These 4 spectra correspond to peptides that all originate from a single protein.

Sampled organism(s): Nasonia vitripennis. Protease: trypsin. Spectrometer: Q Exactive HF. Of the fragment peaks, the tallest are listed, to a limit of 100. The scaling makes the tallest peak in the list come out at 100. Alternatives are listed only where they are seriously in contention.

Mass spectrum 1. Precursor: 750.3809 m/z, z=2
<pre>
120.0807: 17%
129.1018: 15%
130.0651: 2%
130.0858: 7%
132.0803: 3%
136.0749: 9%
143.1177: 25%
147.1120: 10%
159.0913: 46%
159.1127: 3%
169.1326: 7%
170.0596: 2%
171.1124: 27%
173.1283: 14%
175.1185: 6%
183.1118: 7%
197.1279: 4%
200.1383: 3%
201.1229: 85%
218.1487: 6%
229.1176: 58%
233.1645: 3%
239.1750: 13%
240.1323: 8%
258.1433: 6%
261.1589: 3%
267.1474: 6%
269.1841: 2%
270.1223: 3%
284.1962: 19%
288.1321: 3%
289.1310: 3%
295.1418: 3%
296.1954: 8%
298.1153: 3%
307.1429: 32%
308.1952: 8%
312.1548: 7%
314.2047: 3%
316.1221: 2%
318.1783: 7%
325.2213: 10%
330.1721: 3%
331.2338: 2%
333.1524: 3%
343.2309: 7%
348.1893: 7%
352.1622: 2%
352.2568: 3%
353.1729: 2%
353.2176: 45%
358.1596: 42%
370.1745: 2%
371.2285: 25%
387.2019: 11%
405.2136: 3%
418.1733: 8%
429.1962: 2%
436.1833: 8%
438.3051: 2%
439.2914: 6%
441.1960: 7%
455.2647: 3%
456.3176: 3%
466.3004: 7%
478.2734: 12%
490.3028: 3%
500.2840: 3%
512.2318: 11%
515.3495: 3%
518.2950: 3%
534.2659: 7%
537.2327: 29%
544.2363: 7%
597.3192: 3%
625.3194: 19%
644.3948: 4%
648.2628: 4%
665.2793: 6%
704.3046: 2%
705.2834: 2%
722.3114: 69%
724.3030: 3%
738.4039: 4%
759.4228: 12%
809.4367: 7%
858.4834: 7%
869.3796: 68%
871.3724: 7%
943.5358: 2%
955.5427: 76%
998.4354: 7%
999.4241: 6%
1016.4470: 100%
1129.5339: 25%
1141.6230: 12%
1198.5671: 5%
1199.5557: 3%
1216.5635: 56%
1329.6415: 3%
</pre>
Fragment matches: 147.1120 (y1 +K), 307.1429 (y2 +C(+57.02)), 436.1833 (y3 +E), 537.2327 (y4 +T), 722.3114 (y6 +GQ), 869.3796 (y7 +F), 1016.4470 (y8 +F), 1129.5339 (y9 +L), 1216.5635 (y10 +S), 1329.6415 (y11 +I), 171.1124 (b2 +GL), 284.1962 (b3 +I), 371.2285 (b4 +S), 129.1018 (y1-H2O), 130.0858 (y1-NH3), 289.1310 (y2-H2O), 418.1733 (y3-H2O), 648.2628 (y5-NH3), 704.3046 (y6-H2O), 705.2834 (y6-NH3), 998.4354 (y8-H2O), 999.4241 (y8-NH3), 353.2176 (b4-H2O), 466.3004 (b5-H2O), 143.1177 (a2), 343.2309 (a4), 173.1283 (internal-IS-CO), 183.1118 (internal-IS-H2O), 201.1229 (internal-IS), 233.1645 (internal-LF-CO), 261.1589 (internal-LF), 267.1474 (internal-FF-CO), 295.1418 (internal-FF), 296.1954 (internal-LIS-H2O), 314.2047 (internal-LIS), 333.1524 (internal-FGQ), 348.1893 (internal-SLF), 352.1622 (internal-FFG), 120.0807 (imm. F)
Possible sequences:
1) GLISLFFGQTEC(+57.02)K | almost certain
Probably mixed in: DLEWPVDEALLAK (2+), giving 218.1487 (y2), 229.1176 (b2), 331.2338 (y3), 358.1596 (b3), 544.2363 (b4), 644.3948 (y6), 759.4228 (y7), 955.5427 (y9), 1141.6230 (y10)

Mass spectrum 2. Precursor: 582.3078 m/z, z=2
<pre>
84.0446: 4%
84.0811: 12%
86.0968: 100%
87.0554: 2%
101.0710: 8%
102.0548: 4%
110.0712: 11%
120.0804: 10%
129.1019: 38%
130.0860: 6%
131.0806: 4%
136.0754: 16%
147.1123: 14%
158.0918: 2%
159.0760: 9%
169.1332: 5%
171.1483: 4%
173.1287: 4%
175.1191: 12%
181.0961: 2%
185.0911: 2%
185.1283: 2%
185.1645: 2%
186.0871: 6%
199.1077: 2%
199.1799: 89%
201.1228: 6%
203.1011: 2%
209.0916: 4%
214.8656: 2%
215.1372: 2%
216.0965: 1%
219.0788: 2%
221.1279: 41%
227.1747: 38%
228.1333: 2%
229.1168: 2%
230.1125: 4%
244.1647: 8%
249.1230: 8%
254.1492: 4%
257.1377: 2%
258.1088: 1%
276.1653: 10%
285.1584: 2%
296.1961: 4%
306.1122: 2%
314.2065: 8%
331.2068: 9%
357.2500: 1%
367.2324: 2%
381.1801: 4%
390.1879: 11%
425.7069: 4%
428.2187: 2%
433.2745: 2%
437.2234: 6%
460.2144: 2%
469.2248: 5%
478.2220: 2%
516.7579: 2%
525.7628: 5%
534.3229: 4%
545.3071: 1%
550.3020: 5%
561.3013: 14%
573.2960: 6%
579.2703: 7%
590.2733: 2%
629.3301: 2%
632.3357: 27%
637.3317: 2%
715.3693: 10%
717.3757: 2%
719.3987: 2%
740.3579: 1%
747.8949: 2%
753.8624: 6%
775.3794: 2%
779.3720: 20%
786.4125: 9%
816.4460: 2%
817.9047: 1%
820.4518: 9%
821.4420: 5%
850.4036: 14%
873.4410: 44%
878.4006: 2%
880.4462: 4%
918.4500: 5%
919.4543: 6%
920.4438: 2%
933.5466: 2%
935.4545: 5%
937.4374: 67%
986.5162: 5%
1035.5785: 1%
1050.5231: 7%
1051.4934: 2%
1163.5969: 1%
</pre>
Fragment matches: 175.1191 (y1 +R), 331.2068 (y3 +GV), 561.3013 (y5 +TE), 632.3357 (y6 +A), 779.3720 (y7 +M(+15.99)), 390.1879 (y7^2+), 850.4036 (y8 +A), 425.7069 (y8^2+), 937.4374 (y9 +S), 469.2248 (y9^2+), 1050.5231 (y10 +L), 525.7628 (y10^2+), 227.1747 (b2 +IL), 314.2065 (b3 +S), 158.0918 (y1-NH3), 715.3693 (y7-CH4SO), 381.1801 (y7-H2O^2+), 786.4125 (y8-CH4SO), 873.4410 (y9-CH4SO), 437.2234 (y9-CH4SO^2+), 460.2144 (y9-H2O^2+), 516.7579 (y10-H2O^2+), 296.1961 (b3-H2O), 367.2324 (b4-H2O), 199.1799 (a2), 573.2960 (p-H2O^2+), 131.0806 (internal-SA-CO), 159.0760 (internal-SA), 173.1287 (internal-LS-CO), 201.1228 (internal-LS), 219.0788 (internal-AM(+15.99)), 306.1122 (internal-SAM(+15.99)), 84.0446 (imm. E-H2O), 86.0968 (imm. L/I), 102.0548 (imm. E)
Possible sequences:
1) ILSAM(+15.99)ATEGVR | almost certain

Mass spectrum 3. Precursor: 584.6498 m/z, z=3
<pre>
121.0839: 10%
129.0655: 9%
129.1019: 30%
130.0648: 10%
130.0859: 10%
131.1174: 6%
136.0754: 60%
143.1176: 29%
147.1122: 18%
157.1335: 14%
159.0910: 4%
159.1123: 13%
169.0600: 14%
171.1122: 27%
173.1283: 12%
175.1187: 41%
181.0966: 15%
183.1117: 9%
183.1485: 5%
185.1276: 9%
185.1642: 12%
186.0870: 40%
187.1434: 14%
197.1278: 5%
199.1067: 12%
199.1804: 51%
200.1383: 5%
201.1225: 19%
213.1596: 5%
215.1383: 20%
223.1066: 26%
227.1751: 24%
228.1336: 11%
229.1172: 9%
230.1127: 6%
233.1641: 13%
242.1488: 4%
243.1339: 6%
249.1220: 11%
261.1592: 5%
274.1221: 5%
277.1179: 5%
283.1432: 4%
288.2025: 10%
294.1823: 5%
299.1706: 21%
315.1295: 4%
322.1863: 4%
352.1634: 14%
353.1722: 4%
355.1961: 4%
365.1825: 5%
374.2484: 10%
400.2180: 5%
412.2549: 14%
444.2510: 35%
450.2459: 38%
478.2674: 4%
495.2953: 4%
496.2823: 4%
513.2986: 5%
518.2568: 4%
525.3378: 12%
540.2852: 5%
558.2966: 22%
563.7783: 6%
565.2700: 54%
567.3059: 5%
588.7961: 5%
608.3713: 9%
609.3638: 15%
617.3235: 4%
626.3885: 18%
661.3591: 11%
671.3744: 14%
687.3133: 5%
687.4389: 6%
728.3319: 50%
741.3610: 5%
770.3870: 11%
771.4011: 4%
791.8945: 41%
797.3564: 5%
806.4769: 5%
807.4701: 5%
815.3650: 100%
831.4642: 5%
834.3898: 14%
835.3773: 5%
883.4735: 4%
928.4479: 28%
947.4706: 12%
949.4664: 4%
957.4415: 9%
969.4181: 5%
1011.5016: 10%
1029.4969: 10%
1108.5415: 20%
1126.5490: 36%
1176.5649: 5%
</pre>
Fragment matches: 175.1187 (y1 +R), 322.1863 (y2 +F), 450.2459 (y3 +Q), 565.2700 (y4 +D), 283.1432 (y4^2+), 728.3319 (y5 +Y), 815.3650 (y6 +S), 928.4479 (y7 +L), 1029.4969 (y8 +T), 1126.5490 (y9 +P), 563.7783 (y9^2+), 227.1751 (b2 +LL), 412.2549 (b4 +AN), 525.3378 (b5 +L), 626.3885 (b6 +T), 797.3564 (y6-H2O), 1108.5415 (y9-H2O), 608.3713 (b6-H2O), 609.3638 (b6-NH3), 806.4769 (b8-H2O), 199.1804 (a2), 157.1335 (internal-LA-CO), 171.1122 (internal-TP-CO), 173.1283 (internal-LS-CO), 181.0966 (internal-TP-H2O), 183.1117 (internal-LS-H2O), 185.1276 (internal-LA), 186.0870 (internal-AN), 187.1434 (internal-LT-CO), 197.1278 (internal-LT-H2O), 199.1067 (internal-TP), 200.1383 (internal-NL-CO), 201.1225 (internal-LS), 215.1383 (internal-LT), 228.1336 (internal-NL), 299.1706 (internal-LAN), 400.2180 (internal-ANLT), 136.0754 (imm. Y)
Possible sequences:
1) LLANLTPTLSYDQFR | almost certain

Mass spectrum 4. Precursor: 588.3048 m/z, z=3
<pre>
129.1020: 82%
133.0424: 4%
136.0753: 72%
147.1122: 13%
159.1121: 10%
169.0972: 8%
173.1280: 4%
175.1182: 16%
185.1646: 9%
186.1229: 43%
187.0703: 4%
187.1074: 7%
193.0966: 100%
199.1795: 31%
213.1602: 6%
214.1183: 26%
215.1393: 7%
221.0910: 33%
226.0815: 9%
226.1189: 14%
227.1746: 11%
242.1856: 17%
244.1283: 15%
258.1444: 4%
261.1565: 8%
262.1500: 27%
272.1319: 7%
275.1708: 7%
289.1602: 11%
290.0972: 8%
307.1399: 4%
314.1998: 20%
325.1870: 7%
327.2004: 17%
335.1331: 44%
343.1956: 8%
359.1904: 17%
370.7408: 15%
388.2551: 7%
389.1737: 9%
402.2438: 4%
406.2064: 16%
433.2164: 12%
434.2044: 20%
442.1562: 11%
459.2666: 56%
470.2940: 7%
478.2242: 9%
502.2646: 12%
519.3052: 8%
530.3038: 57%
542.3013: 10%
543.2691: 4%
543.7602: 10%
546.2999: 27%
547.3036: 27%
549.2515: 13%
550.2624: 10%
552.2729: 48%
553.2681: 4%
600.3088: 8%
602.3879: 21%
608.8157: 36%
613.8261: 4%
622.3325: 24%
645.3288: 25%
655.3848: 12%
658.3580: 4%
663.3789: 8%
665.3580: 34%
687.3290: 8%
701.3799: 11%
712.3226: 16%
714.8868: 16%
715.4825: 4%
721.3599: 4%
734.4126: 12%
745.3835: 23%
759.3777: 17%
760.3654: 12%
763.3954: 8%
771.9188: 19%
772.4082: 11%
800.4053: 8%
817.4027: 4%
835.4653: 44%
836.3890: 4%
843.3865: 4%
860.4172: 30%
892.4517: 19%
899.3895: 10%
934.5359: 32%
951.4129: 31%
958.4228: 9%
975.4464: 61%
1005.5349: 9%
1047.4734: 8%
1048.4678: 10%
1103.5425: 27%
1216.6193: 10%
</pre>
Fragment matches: 175.1182 (y1 +R), 289.1602 (y2 +N), 402.2438 (y3 +L), 459.2666 (y4 +G), 530.3038 (y5 +A), 645.3288 (y6 +D), 759.3777 (y7 +N), 860.4172 (y8 +T), 975.4464 (y9 +D), 1103.5425 (y10 +K), 552.2729 (y10^2+), 1216.6193 (y11 +L), 608.8157 (y11^2+), 665.3580 (y12^2+ +I), 714.8868 (y13^2+ +V), 771.9188 (y14^2+ +N), 221.0910 (b2 +GY), 335.1331 (b3 +N), 434.2044 (b4 +V), 272.1319 (y2-NH3), 843.3865 (y8-NH3), 958.4228 (y9-NH3), 543.2691 (y10-H2O^2+), 543.7602 (y10-NH3^2+), 600.3088 (y11-NH3^2+), 763.3954 (y14-NH3^2+), 193.0966 (a2), 307.1399 (a3), 406.2064 (a4), 185.1646 (internal-VI-CO), 186.1229 (internal-NV-CO), 187.0703 (internal-DA), 199.1795 (internal-IL-CO), 213.1602 (internal-VI), 214.1183 (internal-NV), 227.1746 (internal-IL), 242.1856 (internal-LK), 244.1283 (internal-KD), 327.2004 (internal-NVI), 470.2940 (internal-ILKD), 136.0753 (imm. Y)
Possible sequences:
1) GYNVILKDTNDAGLNR | highly likely

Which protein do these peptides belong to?
Trifunctional enzyme subunit alpha, mitochondrial (A0A7M7GF85).

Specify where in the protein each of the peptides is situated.
GLISLFFGQTECK (340-352), GYNVILKDTNDAGLNR (386-401), LLANLTPTLSYDQFR (427-441), ILSAMATEGVR (552-562).

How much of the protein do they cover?
Coverage by residue: 55 of 765 (7%).